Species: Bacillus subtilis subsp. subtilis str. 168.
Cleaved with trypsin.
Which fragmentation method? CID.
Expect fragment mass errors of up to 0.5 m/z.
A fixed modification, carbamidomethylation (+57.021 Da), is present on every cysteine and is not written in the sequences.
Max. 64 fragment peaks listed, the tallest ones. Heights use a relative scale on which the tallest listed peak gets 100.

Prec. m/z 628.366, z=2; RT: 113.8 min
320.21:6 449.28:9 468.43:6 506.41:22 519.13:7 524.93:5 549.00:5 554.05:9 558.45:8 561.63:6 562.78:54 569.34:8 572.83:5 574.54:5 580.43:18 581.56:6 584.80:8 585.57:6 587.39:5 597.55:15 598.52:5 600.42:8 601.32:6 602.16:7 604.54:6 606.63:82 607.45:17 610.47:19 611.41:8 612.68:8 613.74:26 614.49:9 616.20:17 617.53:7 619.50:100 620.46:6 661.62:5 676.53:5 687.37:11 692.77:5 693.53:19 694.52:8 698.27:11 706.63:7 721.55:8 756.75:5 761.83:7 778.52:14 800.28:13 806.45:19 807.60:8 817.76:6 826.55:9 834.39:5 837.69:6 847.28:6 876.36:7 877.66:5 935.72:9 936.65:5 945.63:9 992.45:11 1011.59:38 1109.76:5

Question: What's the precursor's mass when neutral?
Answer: Neutral mass = 2 × (m/z − 1.00728) = 1254.717 Da.

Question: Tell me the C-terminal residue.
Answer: L/I (leucine or isoleucine).

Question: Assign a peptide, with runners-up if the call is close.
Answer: IQTILEQNAIL
Confidence: very strong, 98%

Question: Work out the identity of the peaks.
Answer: [(619.50, "prec-H2O²⁺"), (1011.59, "b(9)"), (800.28, "y(7)"), (687.37, "y(6)"), (698.27, "b(6)"), (826.55, "b(7)"), (558.45, "y(5)"), (569.34, "b(5)")]

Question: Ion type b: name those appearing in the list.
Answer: b5, b6, b7 and b9.

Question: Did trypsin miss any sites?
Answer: No missed sites.

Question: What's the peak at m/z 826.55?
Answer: The ion b(7) accounts for m/z 826.55: the first 7 residues (IQTILEQ), charge 1+.